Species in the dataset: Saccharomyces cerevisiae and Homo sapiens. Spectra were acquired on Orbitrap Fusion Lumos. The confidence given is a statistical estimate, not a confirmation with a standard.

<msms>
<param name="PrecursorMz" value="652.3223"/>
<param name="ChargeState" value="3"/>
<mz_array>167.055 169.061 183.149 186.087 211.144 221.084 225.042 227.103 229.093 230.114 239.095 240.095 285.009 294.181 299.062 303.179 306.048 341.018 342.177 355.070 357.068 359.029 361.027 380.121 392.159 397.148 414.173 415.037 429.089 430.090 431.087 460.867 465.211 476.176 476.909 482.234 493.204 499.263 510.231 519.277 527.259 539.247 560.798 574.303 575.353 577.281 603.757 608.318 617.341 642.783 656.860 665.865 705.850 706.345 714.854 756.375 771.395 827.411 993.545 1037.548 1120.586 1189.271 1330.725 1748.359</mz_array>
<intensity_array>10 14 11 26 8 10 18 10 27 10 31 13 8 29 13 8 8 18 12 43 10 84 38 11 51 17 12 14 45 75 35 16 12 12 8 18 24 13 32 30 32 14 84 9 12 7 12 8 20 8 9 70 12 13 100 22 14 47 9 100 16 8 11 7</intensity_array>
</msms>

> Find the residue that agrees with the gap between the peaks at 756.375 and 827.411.
The distance between the peaks is 71.036, which fits the residue mass of alanine (A), 71.037.

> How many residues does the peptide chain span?
It contains 17 residues.

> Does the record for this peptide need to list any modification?
Affirmative: phosphorylation on T8.

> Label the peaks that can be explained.
303.18 = y2, 756.38 = y6, 827.41 = y7, 1037.55 = y9, 519.28 = y9^2, 714.85 = y12^2, 771.40 = y13^2, 186.09 = b2, 414.17 = b4, 527.26 = b5, 1120.59 = y10-H3PO4, 560.80 = y10-H3PO4^2, 617.34 = y11-H3PO4^2, 1330.73 = y12-H3PO4, 665.87 = y12-H3PO4^2, 705.85 = y12-H2O^2, 706.35 = y12-NH3^2, 169.06 = b2-NH3, 397.15 = b4-NH3, 510.23 = b5-NH3, 499.26 = a5, 183.15 = internal IP-CO, 211.14 = internal IP, 229.09 = internal NN, 342.18 = internal NNI, 392.16 = internal PLT(+79.97)

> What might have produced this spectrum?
{"GQNNIPLT(+79.97)PLATNTHQR": "very strong"}

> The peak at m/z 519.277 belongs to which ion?
The ion y9^2 gives the peak at m/z 519.277; it corresponds to the last 9 residues (PLATNTHQR), charge 2+.

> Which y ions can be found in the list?
y2, y6, y7, y9, y12 and y13.

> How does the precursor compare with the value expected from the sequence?
Compared with the calculated m/z (652.3213), the error amounts to +1.5 ppm.